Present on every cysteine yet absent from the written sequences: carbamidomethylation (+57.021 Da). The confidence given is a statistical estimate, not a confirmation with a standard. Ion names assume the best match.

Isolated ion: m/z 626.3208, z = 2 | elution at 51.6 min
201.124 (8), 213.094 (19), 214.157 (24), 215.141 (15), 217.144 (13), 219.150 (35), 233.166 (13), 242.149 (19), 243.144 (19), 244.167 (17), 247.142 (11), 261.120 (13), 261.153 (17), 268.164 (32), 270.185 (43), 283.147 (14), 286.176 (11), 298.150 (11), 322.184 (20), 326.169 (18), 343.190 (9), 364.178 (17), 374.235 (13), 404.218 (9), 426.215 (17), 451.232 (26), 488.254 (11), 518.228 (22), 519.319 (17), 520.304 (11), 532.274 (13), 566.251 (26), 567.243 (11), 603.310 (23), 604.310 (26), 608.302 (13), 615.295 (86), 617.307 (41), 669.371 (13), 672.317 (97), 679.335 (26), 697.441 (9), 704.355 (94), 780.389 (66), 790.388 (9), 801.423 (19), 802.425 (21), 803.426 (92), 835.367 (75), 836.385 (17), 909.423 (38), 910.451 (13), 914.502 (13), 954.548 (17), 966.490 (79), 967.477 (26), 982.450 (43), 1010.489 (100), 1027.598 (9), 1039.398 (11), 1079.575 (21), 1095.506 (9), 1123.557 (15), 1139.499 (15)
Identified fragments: a2 = 214.157, b2 = 242.149, y2 = 322.184, b3-NH3 = 326.169, b3 = 343.190, y3 = 451.232, y4 = 566.251, prec-H2O++ = 617.307, y5 = 679.335, y6 = 780.389, y7 = 909.423, y8 = 1010.489, y9 = 1123.557
Candidates, best first: {"QITETLDEFR": "very likely"}
Modified residues: none | Intensity explained: 25% | Cleavages seen: 8 of 9 | From protein: hexokinase (LOC110499407, A0A8C7TRP8) | Protein's organism: Oncorhynchus mykiss | Measured neutral mass: 1250.627 Da

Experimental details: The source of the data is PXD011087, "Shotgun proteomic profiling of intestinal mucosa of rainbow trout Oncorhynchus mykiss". The sample comes from Oncorhynchus mykiss. Sample details: material: posterior intestinal mucosa; treatment: Yersinia ruckeri biotype 2 (A7959-11) bath exposure; time: 3 days post exposure; extract: FASP tryptic digest. Peptides were generated by digestion with trypsin. The measurements were made on TripleTOF 5600.